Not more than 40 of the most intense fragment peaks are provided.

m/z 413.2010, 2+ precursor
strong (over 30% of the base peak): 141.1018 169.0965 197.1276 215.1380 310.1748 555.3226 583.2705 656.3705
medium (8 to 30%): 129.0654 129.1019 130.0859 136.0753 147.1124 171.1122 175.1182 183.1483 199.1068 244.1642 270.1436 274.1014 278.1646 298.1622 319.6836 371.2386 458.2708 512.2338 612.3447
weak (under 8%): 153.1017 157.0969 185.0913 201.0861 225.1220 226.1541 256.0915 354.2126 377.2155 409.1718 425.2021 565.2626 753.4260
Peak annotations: {"129.1019": "y1-18", "130.0859": "y1-17", "136.0753": "Imm-Y", "147.1124": "y1", "215.1380": "a2", "225.1220": "b2-18", "256.0915": "internal ASD-18", "274.1014": "internal ASD", "310.1748": "y2", "425.2021": "y3", "512.2338": "y4", "565.2626": "y5-18", "583.2705": "y5"}
Potential peptides:
1) EIASDYK (99%)
Modified residues: none; Precursor mass error: -5.0 ppm; Matched intensity: 30%; Bond coverage: 5 of 6; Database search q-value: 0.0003; Protein match: Nebulin (Neb, A0A571BF58); Measured neutral mass: 824.387 Da; Residues the ladder does not order: E1-I2

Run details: Origin (species): Mus musculus. Sample conditions: strain: C57BL/6J; material: quadriceps muscle; extract: multiplexed kinase inhibitor bead enrichment. Digest: trypsin. Instrument and fragmentation method: Q Exactive HF, HCD.